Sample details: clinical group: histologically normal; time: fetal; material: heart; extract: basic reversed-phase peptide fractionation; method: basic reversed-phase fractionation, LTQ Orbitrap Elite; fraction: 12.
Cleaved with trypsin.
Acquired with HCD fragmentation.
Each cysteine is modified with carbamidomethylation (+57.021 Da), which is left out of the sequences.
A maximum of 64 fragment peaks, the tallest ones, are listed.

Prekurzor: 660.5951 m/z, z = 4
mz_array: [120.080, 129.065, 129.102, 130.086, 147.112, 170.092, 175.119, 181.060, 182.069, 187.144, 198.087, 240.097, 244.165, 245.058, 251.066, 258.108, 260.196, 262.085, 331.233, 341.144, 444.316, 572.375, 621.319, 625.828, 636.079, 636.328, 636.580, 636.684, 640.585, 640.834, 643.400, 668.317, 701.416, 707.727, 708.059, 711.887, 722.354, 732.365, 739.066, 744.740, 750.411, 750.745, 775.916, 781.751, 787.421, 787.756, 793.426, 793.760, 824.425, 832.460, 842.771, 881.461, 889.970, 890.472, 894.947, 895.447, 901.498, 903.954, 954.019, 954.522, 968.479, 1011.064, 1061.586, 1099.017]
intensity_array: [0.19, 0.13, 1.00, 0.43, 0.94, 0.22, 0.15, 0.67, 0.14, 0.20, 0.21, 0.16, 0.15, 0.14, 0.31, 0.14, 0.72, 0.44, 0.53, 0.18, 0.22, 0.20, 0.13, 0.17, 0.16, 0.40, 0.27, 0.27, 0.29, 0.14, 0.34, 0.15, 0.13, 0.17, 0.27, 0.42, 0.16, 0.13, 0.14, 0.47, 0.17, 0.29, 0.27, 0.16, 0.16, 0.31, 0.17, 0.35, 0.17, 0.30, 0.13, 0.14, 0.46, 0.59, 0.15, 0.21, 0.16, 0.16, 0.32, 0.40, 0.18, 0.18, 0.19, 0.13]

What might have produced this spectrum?
NM[Oxidation]EQTIKDLQHRLDEAEQIALK
Certainty: 0.99
Also possible: none found

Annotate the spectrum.
129.102 y1-H2O, 130.086 y1-NH3, 147.112 y1, 198.087 b2-CH4SO, 245.058 b2-NH3, 260.196 y2, 262.085 b2, 331.233 y3, 444.316 y4, 572.375 y5, 701.416 y6, 707.727 y18^3, 708.059 y18^3 13C, 711.887 y12^2, 750.411 y19^3, 750.745 y19^3 13C, 775.916 y13^2, 793.426 y20^3, 793.760 y20^3 13C, 832.460 y14^2, 881.461 y15-NH3^2, 889.970 y15^2, 890.472 y15^2 13C, 901.498 y8, 954.019 y16^2, 954.522 y16^2 13C

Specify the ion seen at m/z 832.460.
mz=832.460; ion=y14^2; description=the last 14 residues (LQHRLDEAEQIALK), charge 2+

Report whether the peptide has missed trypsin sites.
2 missed, following K7 and R12.